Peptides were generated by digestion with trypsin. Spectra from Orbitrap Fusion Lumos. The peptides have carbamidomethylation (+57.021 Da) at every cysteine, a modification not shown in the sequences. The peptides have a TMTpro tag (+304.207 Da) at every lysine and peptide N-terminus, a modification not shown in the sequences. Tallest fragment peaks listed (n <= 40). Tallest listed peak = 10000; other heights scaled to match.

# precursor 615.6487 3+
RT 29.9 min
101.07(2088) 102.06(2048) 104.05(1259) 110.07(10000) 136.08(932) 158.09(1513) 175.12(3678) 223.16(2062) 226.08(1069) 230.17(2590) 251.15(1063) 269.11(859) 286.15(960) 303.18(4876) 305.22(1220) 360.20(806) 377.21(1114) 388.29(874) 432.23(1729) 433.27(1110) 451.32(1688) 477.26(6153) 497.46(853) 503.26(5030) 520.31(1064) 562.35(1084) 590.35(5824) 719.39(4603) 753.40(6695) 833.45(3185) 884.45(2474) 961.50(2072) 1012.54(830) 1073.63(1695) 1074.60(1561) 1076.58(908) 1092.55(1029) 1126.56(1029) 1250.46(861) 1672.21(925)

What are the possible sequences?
{"GDLENQMHIAEQR": 0.99}

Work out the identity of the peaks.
{"imm. Q": 101.07, "imm. E": 102.06, "imm. M": 104.05, "imm. H": 110.07, "y1-NH3": 158.09, "y1": 175.12, "int(HI-CO)": 223.16, "int(HI)": 251.15, "int(MH)": 269.11, "y2-NH3": 286.15, "y2": 303.18, "whole tag": 305.22, "y6^2+": 377.21, "y3": 432.23, "b2": 477.26, "y4": 503.26, "a3": 562.35, "b3": 590.35, "b4": 719.39, "y6": 753.40, "b5": 833.45, "y7": 884.45, "b6": 961.50, "b7": 1092.55, "y9": 1126.56}

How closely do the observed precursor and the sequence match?
With a calculated m/z of 615.6463, the error comes to +3.9 ppm.

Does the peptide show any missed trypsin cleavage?
No missed sites.